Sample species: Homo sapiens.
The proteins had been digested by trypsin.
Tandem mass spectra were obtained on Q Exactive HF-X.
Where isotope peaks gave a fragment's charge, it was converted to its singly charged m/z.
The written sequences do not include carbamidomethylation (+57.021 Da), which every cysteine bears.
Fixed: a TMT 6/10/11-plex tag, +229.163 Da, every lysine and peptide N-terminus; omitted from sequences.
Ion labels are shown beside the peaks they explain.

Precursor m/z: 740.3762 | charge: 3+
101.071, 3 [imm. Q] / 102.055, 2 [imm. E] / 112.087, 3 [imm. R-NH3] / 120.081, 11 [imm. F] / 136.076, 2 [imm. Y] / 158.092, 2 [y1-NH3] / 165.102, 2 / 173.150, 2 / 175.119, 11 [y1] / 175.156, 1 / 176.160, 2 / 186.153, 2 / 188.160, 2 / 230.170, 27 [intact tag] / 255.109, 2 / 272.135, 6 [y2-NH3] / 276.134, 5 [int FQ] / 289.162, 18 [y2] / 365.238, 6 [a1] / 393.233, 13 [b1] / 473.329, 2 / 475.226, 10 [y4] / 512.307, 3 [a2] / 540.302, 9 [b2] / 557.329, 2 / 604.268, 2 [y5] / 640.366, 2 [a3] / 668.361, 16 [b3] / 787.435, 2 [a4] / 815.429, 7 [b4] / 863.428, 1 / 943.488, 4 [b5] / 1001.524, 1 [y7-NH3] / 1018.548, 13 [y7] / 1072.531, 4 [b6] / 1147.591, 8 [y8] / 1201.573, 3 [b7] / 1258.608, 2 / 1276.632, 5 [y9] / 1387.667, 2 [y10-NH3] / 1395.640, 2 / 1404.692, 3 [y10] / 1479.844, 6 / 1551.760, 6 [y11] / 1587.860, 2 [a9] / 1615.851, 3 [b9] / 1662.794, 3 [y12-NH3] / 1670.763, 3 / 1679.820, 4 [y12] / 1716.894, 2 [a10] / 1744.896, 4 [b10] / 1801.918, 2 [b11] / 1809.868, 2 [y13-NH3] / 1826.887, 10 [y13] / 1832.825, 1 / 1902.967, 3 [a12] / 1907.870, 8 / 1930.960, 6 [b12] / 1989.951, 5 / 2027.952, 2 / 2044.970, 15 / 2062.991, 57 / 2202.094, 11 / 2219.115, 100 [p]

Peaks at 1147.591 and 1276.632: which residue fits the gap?
They sit 129.041 apart, and that matches glutamate (E) (residue mass 129.043).

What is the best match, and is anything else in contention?
YFQFQEEGKEGENR
Probability: 0.99

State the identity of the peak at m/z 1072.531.
Ion b6 is the peak at m/z 1072.531: the first 6 residues (YFQFQE), charge 1+.

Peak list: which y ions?
y1, y2, y4, y5, y7, y8, y9, y10, y11, y12 and y13.